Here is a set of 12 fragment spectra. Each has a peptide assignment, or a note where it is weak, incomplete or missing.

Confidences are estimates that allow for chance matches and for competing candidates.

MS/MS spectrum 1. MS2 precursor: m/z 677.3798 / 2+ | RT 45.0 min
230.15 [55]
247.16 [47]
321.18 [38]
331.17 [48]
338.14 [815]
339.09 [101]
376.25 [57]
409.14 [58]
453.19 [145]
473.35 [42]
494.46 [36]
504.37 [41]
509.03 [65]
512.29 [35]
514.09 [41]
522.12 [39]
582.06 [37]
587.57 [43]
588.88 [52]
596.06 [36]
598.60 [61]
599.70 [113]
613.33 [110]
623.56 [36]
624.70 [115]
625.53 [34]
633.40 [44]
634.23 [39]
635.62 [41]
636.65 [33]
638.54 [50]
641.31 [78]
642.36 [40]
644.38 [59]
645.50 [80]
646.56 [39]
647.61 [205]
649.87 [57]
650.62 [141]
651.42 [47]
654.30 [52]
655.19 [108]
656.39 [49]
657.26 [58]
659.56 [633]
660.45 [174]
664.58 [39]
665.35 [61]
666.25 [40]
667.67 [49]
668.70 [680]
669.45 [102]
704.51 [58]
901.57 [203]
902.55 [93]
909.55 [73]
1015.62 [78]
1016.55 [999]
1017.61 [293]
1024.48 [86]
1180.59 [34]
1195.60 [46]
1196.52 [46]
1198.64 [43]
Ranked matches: unknown

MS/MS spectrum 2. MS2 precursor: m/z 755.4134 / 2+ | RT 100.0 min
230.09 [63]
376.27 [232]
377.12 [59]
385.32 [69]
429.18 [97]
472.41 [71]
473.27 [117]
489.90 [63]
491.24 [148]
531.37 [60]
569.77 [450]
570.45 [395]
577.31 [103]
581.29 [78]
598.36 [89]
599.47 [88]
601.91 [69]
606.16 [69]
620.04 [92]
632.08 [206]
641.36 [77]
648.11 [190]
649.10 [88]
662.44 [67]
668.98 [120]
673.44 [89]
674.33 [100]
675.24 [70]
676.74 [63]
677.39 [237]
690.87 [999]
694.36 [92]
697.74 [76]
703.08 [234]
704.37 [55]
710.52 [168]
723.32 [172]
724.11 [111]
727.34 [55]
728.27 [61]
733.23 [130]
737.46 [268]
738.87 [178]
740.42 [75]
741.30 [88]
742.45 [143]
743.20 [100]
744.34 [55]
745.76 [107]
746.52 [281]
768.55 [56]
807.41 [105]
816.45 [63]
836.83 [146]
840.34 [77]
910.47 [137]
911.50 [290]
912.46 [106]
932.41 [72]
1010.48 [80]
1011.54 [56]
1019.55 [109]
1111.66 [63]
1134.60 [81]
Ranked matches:
1. [+229.1629]-TEAYLPDDK[+229.1629] - 80%
Annotation: y1 (376.27) | y1 M+1 (377.12) | y2-18 (473.27) | y2 (491.24) | b3 (531.37) | y3 (606.16) | b4 (694.36) | precursor-18^2+ (746.52) | b5 (807.41) | y5 (816.45) | b7 (1019.55) | b8 (1134.60)

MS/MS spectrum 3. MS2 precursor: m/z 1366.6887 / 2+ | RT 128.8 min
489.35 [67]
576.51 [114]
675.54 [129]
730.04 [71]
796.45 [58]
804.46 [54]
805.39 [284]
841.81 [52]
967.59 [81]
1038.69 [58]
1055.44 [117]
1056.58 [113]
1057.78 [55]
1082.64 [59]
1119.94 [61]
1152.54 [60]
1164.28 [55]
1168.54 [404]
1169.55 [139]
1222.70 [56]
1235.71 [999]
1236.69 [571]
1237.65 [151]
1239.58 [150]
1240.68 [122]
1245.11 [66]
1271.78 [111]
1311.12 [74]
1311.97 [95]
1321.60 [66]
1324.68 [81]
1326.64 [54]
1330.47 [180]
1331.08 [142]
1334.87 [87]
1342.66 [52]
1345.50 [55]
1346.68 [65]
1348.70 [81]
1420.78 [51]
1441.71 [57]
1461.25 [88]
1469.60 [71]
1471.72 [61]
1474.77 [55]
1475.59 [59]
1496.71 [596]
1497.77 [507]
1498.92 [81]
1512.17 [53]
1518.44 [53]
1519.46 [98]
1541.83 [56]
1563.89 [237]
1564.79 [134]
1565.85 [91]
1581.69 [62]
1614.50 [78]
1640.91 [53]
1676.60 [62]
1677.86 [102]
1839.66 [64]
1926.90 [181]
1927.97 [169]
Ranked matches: no confident match

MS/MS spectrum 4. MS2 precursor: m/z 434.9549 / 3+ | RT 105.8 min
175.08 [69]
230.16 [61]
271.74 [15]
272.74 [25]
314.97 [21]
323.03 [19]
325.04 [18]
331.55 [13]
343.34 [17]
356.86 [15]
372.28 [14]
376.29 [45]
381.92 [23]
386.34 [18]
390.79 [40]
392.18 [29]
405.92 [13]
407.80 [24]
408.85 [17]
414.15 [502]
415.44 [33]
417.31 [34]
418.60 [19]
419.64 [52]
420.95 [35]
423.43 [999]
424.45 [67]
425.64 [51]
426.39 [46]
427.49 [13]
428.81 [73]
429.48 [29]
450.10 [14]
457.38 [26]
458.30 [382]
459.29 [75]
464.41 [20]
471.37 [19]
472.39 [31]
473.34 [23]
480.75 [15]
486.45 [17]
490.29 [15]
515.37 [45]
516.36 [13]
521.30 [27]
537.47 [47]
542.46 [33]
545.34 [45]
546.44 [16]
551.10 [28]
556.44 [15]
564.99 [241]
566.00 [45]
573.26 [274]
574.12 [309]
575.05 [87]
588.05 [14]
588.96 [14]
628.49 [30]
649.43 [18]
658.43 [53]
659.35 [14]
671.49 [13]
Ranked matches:
1. [+229.1629]-LDSLLK[+229.1629]R - 55%
Annotation: y1 (175.08) | y5^2+ (423.43) | b2 (458.30) | b2 M+1 (459.29) | b3 (545.34) | b3 M+1 (546.44) | b6^2+ (564.99) | b4 (658.43) | b4 M+1 (659.35)

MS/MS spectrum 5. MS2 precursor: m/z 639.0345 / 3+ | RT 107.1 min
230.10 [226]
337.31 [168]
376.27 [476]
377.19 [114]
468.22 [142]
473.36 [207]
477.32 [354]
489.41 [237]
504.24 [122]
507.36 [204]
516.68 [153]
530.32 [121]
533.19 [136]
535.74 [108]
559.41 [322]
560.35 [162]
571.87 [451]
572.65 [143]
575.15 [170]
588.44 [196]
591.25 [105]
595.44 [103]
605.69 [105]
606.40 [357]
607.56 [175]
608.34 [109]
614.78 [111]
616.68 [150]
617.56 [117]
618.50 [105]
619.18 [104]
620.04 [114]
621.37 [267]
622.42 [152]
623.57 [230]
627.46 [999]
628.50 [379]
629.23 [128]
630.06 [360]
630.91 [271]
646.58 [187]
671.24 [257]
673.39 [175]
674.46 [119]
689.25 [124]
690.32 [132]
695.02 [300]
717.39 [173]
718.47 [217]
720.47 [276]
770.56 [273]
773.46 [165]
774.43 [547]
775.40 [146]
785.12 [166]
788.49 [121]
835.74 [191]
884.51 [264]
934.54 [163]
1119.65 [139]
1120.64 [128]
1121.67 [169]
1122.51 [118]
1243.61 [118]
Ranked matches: no reliable match

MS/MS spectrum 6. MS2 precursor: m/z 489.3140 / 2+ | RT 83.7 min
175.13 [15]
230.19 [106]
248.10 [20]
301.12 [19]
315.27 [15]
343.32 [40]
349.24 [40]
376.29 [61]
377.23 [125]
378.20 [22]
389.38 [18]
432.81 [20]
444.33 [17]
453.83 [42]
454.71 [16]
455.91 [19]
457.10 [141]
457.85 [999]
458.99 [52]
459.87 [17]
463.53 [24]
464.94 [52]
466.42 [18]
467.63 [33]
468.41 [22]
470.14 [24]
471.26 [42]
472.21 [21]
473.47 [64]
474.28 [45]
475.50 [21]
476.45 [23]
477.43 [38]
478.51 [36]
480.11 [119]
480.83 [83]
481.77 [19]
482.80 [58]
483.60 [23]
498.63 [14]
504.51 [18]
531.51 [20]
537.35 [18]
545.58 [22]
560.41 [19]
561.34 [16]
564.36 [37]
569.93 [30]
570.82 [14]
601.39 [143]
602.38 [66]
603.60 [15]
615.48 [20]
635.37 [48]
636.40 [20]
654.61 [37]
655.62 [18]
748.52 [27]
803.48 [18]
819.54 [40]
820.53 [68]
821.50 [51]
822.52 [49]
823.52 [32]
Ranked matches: unassigned

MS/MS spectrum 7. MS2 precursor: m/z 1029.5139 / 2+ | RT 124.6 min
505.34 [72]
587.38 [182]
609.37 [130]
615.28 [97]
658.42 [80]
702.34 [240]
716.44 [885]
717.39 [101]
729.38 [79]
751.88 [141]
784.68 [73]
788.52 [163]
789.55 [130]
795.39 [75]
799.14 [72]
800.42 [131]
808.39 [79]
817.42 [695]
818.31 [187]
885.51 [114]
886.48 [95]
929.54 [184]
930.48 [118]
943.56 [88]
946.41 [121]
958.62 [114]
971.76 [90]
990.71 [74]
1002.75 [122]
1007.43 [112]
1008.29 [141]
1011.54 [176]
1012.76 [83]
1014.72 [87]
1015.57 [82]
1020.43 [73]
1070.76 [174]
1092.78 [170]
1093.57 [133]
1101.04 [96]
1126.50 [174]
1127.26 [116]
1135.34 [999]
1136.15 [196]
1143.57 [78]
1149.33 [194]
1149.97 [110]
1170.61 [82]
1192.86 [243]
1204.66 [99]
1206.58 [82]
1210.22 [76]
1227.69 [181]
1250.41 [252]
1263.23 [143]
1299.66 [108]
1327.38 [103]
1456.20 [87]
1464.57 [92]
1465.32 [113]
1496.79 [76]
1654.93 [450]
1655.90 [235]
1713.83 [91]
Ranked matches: no reliable match

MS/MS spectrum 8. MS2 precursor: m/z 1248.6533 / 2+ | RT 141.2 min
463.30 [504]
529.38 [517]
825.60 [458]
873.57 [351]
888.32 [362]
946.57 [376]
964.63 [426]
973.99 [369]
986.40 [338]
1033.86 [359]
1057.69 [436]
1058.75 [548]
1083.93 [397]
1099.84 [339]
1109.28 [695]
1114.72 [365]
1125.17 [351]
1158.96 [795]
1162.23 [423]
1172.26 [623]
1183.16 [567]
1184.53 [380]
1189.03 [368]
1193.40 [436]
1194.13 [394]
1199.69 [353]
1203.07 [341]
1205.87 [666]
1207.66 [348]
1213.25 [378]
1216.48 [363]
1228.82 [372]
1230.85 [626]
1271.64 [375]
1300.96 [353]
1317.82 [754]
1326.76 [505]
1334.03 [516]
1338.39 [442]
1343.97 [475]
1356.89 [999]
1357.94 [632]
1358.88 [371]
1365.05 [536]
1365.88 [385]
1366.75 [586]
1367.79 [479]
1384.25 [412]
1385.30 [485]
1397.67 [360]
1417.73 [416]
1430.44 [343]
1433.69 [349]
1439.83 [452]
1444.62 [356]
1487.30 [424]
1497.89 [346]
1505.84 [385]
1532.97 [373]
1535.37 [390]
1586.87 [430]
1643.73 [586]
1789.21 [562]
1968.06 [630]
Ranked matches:
1. [+229.1629]-GLEGTAGLPGPPGPRGFQGM[+15.9949]AGAR - 60%
Annotation: b3 (529.38) | y13 (1317.82) | b15 (1586.87) | y21 (1968.06)

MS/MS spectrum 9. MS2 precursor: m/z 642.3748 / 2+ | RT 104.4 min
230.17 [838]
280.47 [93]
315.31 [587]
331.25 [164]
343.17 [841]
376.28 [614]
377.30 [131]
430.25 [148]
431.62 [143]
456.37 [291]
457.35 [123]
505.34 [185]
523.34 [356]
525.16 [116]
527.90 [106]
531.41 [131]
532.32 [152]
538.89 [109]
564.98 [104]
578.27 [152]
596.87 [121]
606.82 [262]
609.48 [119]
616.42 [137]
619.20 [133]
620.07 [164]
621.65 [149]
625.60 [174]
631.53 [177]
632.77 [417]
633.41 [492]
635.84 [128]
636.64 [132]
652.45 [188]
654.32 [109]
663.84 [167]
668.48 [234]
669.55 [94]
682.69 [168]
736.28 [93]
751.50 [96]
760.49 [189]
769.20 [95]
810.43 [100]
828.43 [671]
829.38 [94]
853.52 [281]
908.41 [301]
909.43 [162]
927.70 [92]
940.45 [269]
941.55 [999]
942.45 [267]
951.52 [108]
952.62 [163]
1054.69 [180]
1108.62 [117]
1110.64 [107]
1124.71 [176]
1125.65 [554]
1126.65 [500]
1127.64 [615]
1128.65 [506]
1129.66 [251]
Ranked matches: no reliable match

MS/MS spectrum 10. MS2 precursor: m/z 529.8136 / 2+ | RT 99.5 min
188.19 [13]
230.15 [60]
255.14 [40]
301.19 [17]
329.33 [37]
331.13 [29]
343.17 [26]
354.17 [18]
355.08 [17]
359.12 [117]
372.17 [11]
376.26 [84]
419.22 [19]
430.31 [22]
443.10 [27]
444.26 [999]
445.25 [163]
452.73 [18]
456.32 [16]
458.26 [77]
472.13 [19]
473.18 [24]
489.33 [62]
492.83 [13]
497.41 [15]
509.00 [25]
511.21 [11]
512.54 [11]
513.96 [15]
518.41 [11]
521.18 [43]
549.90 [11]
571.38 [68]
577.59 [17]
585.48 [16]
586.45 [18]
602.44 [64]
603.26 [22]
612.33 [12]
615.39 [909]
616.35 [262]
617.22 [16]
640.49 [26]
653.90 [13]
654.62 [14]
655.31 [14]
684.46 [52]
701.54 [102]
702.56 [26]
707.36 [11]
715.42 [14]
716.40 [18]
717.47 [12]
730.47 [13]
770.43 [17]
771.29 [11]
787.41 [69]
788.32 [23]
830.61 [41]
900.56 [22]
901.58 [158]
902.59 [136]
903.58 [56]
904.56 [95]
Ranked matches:
1. [+229.1629]-VDPVFPR - 65%
Annotation: y2-17 (255.14) | b1 (329.33) | b2 (444.26) | b2 M+1 (445.25) | y5 (615.39) | y5 M+1 (616.35) | b4 (640.49) | b5 (787.41) | b5 M+1 (788.32)

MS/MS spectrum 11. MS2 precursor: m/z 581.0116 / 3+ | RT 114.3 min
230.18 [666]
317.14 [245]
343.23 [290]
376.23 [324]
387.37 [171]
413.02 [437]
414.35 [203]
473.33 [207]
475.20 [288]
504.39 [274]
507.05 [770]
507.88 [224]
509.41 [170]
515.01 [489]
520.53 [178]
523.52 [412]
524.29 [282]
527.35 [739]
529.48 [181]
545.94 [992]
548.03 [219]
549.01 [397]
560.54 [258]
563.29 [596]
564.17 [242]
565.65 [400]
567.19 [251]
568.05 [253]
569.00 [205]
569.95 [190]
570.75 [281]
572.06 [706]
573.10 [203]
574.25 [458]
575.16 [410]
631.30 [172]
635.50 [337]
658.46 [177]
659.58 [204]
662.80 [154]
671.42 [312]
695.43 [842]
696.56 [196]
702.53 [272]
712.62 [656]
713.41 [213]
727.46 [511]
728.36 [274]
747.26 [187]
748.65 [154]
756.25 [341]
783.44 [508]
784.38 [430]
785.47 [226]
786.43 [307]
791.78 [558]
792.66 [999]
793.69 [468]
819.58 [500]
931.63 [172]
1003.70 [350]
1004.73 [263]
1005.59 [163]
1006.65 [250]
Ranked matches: not identified

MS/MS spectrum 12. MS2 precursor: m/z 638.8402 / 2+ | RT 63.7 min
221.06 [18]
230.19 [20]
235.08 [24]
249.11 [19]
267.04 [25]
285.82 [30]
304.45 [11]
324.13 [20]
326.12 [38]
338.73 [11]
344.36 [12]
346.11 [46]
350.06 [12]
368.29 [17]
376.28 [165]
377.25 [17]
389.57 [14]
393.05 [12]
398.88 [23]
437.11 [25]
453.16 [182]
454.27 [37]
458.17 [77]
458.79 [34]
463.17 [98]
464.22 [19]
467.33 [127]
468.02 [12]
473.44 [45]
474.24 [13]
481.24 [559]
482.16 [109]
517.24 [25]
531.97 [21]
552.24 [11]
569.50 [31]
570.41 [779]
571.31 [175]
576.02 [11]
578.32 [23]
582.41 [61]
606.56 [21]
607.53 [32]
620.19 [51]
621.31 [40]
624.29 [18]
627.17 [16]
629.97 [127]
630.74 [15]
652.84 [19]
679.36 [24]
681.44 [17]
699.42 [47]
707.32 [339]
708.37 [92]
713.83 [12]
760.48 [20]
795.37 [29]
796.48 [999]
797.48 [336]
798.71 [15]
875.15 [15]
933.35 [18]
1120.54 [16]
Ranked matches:
1. [+42.0106]-ATEHPEPPK[+229.1629] - 98%
Calculated monoisotopic mass: 1275.6662 Da; Order taken from the database: none
Annotation: b3-18 (326.12) | y1 (376.28) | y1 M+1 (377.25) | y5^2+ (398.88) | a4 (453.16) | b4-18 (463.17) | b4-18 M+1 (464.22) | y6^2+ (467.33) | y2 (473.44) | y2 M+1 (474.24) | b4 (481.24) | b4 M+1 (482.16) | y7^2+ (531.97) | y3 (570.41) | y3 M+1 (571.31) | b5 (578.32) | y8^2+ (582.41) | precursor-18^2+ (629.97) | a6 (679.36) | y4 (699.42) | b6 (707.32) | b6 M+1 (708.37) | y5 (796.48) | y5 M+1 (797.48)

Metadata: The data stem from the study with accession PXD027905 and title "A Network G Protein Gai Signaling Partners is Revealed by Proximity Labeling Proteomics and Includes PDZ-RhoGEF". The sample derives from Homo sapiens. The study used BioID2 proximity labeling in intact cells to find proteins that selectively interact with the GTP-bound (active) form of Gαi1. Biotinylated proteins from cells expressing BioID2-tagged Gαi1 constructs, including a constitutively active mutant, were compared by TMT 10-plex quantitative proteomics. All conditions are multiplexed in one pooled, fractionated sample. The proteins underwent trypsin digestion. Mass spectrometer Orbitrap Fusion, fragmentation CID. Fragment tolerance: 0.5 m/z.